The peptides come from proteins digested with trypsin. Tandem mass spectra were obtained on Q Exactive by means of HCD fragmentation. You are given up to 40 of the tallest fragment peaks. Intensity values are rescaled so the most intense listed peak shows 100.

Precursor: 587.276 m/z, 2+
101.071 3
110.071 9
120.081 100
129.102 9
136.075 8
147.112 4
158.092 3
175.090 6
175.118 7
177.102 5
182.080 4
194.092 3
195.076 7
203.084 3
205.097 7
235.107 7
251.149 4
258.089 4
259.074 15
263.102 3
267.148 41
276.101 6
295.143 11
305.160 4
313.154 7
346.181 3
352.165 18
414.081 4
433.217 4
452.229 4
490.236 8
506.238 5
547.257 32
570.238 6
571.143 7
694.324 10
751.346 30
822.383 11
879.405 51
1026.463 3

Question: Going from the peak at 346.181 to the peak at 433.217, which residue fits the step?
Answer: The difference is 87.036, which corresponds to serine (S), residue mass 87.032.

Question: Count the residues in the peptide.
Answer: Its length is 13 residues.

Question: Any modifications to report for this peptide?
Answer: No modifications to list.

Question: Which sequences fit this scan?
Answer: FFGAGFGGSGGGR
Match probability: 99%

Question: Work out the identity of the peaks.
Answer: immonium F 120.081 | y1-NH3 158.092 | y1 175.118 | internal FG-CO 177.102 | internal FG 205.097 | a2 267.148 | b2 295.143 | y4 346.181 | b3 352.165 | y5 433.217 | y6 490.236 | y7 547.257 | y8 694.324 | y9 751.346 | y10 822.383 | y11 879.405 | y12 1026.463

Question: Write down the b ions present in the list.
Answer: b2 and b3.